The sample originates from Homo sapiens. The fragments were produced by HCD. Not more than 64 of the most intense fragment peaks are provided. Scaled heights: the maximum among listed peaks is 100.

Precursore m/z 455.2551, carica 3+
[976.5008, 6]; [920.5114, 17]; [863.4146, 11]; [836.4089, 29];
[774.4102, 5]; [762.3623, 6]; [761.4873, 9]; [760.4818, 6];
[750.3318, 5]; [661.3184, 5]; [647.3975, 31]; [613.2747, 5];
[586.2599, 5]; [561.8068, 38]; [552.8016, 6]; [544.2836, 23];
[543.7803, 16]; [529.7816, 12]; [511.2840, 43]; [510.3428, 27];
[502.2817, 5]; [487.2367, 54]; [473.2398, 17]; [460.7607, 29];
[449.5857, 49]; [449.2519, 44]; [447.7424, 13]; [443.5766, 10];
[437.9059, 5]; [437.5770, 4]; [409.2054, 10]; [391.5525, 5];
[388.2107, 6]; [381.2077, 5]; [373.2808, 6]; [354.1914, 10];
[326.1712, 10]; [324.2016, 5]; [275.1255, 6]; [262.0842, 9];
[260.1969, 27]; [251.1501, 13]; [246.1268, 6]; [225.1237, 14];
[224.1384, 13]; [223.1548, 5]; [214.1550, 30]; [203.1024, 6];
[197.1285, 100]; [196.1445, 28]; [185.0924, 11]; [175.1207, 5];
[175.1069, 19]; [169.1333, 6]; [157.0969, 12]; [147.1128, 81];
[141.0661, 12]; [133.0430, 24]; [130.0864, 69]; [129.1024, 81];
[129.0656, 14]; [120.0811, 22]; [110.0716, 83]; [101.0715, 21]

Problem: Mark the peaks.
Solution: 147.11 y1, 260.20 y2, 373.28 y3, 510.34 y4, 647.40 y5, 324.20 y5++, 760.48 y6, 920.51 y7, 460.76 y7++, 511.28 y8++, 561.81 y9++, 129.10 y1-H2O, 130.09 y1-NH3, 502.28 y8-H2O++, 552.80 y9-H2O++, 224.14 b2-H2O, 225.12 b2-NH3, 326.17 b3-NH3, 586.26 b5-H2O, 836.41 b7-H2O, 487.24 b8-H2O++, 543.78 b9-H2O++, 101.07 a1, 214.16 a2, 449.25 parent-H2O+++, 175.11 int. TT-CO, 185.09 int. TT-H2O, 203.10 int. TT, 223.15 int. IH-CO, 251.15 int. IH, 262.08 int. TC(+57.02), 275.13 int. HH, 388.21 int. IHH, 110.07 imm H, 133.04 imm C(cam), 449.59 parent-H2O+++ isotope

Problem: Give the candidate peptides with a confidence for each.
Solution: QLTTC(+57.02)IHHIIK - near certain

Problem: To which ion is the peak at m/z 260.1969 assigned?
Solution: m/z 260.1969 = y2; the last 2 residues (IK), charge 1+.

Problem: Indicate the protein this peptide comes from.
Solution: Importin-7 (IPO7, O95373), residues 109 to 119.